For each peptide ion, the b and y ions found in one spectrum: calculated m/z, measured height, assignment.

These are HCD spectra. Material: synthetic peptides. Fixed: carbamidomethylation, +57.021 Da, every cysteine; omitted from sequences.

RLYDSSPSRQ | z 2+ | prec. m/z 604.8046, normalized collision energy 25
147.076 5 [y1]; 487.262 3 [y4]; 531.770 34 [b9²⁺]; 548.283 92 [b4];
574.294 2 [y5]; 635.315 2 [b5]; 661.326 100 [y6]; 722.347 10 [b6];
776.353 3 [y7]; 906.432 3 [b8]; 1052.501 7 [y9]

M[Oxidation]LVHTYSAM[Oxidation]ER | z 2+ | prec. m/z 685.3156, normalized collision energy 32
175.119 22 [y1]; 261.127 68 [b2]; 304.162 2 [y2]; 360.195 70 [b3];
497.254 19 [b4]; 505.722 89 [y8²⁺]; 522.234 3 [y4]; 555.256 32 [y9²⁺];
598.302 10 [b5]; 609.266 20 [y5]; 611.798 8 [y10²⁺]; 761.365 3 [b6];
772.329 57 [y6]; 873.377 97 [y7]; 919.434 7 [b8]; 1010.436 100 [y8];
1109.504 24 [y9]; 1195.512 2 [b10]

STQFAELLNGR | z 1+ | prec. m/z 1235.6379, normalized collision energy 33
175.119 47 [y1]; 232.140 25 [y2]; 317.146 36 [b3]; 346.183 14 [y3];
459.267 29 [y4]; 464.214 36 [b4]; 535.251 35 [b5]; 572.352 100 [y5];
664.294 58 [b6]; 772.431 11 [y7]; 777.378 34 [b7]; 919.500 15 [y8]